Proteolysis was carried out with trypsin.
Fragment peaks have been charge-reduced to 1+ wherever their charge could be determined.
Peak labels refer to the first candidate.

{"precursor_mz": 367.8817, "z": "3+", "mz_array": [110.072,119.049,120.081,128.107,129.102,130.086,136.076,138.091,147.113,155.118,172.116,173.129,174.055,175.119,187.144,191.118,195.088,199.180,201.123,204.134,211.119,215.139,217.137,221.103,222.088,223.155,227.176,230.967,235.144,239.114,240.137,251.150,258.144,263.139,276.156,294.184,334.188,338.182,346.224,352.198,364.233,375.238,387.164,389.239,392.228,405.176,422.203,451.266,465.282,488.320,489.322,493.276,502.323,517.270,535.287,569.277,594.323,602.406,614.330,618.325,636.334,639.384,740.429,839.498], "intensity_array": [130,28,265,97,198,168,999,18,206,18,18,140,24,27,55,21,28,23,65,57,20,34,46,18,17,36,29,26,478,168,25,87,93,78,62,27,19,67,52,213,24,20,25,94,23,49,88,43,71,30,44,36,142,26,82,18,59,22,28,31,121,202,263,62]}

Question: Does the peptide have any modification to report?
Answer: No reportable modification.

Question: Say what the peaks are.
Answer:
147.113: y1
276.156: y2
389.239: y3
502.323: y4
639.384: y5
740.429: y6
839.498: y7
263.139: b2
129.102: y1-H2O
130.086: y1-NH3
258.144: y2-H2O
493.276: y8-NH3²⁺
235.144: a2
173.129: VT-CO internal
199.180: LL-CO internal
201.123: VT internal
211.119: TH-CO internal
221.103: TH-H2O internal
223.155: HL-CO internal
227.176: LL internal
239.114: TH internal
251.150: HL internal
334.188: THL-H2O internal
338.182: VTH internal
352.198: THL internal
364.233: HLL internal
451.266: VTHL internal
465.282: THLL internal
110.072: Imm-H
136.076: Imm-Y

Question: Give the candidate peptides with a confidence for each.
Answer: VYVTHLLEK
Estimated probability: 99%

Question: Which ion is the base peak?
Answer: mz=136.076; ion=Imm-Y; description=the immonium ion of tyrosine

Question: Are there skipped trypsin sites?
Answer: Missed sites: 0.

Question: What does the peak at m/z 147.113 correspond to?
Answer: m/z 147.113 is labelled y1, which refers to the last residue (K), charge 1+.

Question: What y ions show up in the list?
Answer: y1, y2, y3, y4, y5, y6 and y7.